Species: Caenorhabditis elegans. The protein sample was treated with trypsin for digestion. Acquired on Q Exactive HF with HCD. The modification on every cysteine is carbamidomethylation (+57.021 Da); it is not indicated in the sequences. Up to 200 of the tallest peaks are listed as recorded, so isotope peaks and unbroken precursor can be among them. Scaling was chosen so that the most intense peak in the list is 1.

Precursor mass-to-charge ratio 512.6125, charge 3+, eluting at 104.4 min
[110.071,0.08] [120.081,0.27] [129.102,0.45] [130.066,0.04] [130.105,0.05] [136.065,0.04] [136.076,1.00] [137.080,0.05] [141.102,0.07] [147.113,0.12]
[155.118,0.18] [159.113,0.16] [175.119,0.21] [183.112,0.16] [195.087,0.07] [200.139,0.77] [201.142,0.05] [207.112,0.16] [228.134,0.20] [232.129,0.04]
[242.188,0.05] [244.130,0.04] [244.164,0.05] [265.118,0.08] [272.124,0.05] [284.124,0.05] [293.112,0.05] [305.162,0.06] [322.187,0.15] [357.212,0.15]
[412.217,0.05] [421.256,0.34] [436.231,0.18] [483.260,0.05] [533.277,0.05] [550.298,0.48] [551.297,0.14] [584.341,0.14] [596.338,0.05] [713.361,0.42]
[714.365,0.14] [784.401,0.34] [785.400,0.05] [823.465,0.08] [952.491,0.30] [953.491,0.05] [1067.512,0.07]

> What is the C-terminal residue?
Residue: arginine (R).

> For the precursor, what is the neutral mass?
Subtract 1.00728 from the m/z and multiply the result by 3: 1534.816 Da.

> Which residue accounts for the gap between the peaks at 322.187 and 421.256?
Gap of 99.069 observed, consistent with residue mass 99.068 for valine (V).

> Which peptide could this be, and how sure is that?
NILKDPAAYEVFR (99%)

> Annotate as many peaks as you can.
120.081 = Imm-F, 136.076 = Imm-Y, 137.080 = Imm-Y isotope, 175.119 = y1, 200.139 = a2, 201.142 = a2 isotope, 228.134 = b2, 242.188 = int(LK), 244.130 = int(KD), 265.118 = int(YE-CO), 284.124 = int(DPA), 293.112 = int(YE), 305.162 = y2-NH3, 322.187 = y2, 357.212 = int(LKD), 412.217 = int(KDPA), 421.256 = y3, 533.277 = y4-NH3, 550.298 = y4, 551.297 = y4 isotope, 584.341 = b5, 713.361 = y5, 714.365 = y5 isotope, 784.401 = y6, 785.400 = y6 isotope, 823.465 = b8, 952.491 = y8, 953.491 = y8 isotope, 1067.512 = y9

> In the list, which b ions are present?
b2, b5 and b8.

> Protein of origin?
RIIa domain-containing protein (CELE_F39H12.3, Q20199), residues 52 to 64.